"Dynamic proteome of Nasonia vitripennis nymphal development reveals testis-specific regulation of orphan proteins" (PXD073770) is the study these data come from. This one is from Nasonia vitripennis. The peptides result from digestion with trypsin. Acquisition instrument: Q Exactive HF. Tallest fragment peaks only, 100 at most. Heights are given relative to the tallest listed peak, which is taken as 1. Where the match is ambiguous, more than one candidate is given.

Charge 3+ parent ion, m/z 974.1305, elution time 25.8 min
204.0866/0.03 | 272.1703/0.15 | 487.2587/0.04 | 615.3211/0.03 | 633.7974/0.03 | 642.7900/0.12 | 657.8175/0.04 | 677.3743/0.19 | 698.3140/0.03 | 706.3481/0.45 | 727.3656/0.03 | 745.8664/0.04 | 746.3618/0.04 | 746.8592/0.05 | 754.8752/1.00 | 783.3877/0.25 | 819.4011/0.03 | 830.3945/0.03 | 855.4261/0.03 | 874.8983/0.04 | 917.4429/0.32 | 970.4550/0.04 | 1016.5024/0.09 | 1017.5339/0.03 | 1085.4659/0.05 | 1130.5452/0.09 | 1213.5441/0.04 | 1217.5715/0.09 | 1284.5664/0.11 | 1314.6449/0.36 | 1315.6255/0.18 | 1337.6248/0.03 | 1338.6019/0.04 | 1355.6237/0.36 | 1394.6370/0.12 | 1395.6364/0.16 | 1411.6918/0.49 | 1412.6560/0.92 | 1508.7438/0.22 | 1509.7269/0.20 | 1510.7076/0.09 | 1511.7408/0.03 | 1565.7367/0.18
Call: KALGQNDQDDQAAGPPPSNVSNTQSQPR
Confidence: near certain
Chemical formula: C118H190N40O47
Theoretical neutral mass: 2919.3707 Da
Precursor mass error: -0.4 ppm
Backbone bonds with an ion: 17 of 27
Source protein: COP9 signalosome complex subunit 3 (100121410, A0A7M7GA42)
Precursor neutral mass: 2919.370 Da
Residues whose order the peaks leave open: K1-D7, S21-T23, S25-Q26, P27-R28
Ions assigned: y_2 at 272.1703 | y_4 at 487.2587 | y_5 at 615.3211 | b_12-H2O++ at 633.7974 | b_12++ at 642.7900 | y_12++ at 657.8175 | b_14-NH3++ at 698.3140 | y_13++ at 706.3481 | b_7 at 727.3656 | y_14-H2O++ at 745.8664 | y_14-NH3++ at 746.3618 | y_14-NH3++ isotope at 746.8592 | y_14++ at 754.8752 | y_15++ at 783.3877 | b_8 at 855.4261 | y_8 at 917.4429 | b_9 at 970.4550 | y_9 at 1016.5024 | b_10 at 1085.4659 | y_10 at 1130.5452 | b_11 at 1213.5441 | y_11 at 1217.5715 | b_12 at 1284.5664 | y_12 at 1314.6449 | b_13-H2O at 1337.6248 | b_13-NH3 at 1338.6019 | b_13 at 1355.6237 | b_14-H2O at 1394.6370 | b_14-NH3 at 1395.6364 | y_13 at 1411.6918 | b_14 at 1412.6560 | y_14 at 1508.7438 | y_15 at 1565.7367